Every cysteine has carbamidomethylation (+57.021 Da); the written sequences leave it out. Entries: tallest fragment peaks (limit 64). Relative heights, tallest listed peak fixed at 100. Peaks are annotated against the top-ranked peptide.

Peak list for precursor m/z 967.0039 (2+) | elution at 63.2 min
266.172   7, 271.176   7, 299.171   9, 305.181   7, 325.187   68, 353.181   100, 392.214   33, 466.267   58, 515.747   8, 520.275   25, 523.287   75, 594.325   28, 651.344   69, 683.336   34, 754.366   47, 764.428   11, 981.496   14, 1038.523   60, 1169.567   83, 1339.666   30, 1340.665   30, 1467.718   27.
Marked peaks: y3 (305.181); y4 (392.214); y5 (520.275); y6 (683.336); y7 (754.366); y10 (981.496); y11 (1038.523); y12 (1169.567); y14 (1339.666); y16 (1467.718); b4 (353.181); b5 (466.267); b6 (523.287); b7 (594.325); b8 (651.344); b9 (764.428); a4 (325.187); internal LGAG (299.171); y14 iso1 (1340.665)
Call: (-17.03)-QAAVLGAGIMGGGIAYQSASK
Confidence: confident
Modified residues: cyclisation to pyroglutamate on the N-terminus; Error: +8.1 ppm; Backbone bonds with an ion: 13 of 20; Measured neutral mass: 1931.993 Da; Order not fixed by the main ion series: Q1-V4, G12-I14, A19-K21

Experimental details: Protease used: trypsin. Instrument for these spectra: Q Exactive.